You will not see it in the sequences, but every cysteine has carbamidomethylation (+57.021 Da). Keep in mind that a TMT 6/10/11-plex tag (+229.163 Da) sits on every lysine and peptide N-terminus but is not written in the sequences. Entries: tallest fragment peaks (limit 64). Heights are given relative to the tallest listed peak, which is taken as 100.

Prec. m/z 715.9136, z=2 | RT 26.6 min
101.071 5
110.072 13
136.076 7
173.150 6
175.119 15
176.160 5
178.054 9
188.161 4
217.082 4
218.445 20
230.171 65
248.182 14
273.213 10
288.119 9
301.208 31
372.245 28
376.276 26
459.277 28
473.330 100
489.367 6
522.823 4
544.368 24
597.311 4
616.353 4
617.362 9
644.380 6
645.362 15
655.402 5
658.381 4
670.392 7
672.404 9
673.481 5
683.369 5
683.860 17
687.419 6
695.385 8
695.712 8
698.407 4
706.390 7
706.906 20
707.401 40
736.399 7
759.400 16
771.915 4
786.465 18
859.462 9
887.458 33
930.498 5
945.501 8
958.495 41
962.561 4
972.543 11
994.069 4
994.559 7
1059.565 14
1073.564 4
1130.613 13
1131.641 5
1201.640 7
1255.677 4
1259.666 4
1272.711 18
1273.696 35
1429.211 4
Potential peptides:
1. AASWNQAPK [confident, 99%]
Molecular formula: C59[13C]8H105N15[15N]2O17
Intensity explained: 64%
Bond coverage: 8 of 8
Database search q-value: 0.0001
Precursor neutral mass: 1429.813 Da
Peaks accounted for: imm Q at 101.071; cleaved tag at 230.171; a1 at 273.213; b1 at 301.208; b2 at 372.245; y1 at 376.276; b3 at 459.277; y2 at 473.330; y3 at 544.368; a4 at 617.362; b4 at 645.362; y4-NH3 at 655.402; p-H2O 2+ at 706.906; p-NH3 2+ at 707.401; b5 at 759.400; y5 at 786.465; a6 at 859.462; b6 at 887.458; a7 at 930.498; b7 at 958.495; y6 at 972.543; y7 at 1059.565; y8 at 1130.613

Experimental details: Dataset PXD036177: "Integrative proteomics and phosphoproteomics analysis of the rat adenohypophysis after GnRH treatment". Organism(s): Rattus norvegicus. Recorded for this sample: material: adenohypophysis; multiplexed conditions: negative control and GnRH (gonadorelin) treated. Protein digestion was performed with trypsin. Spectra were acquired by HCD fragmentation; the instrument was Q Exactive HF.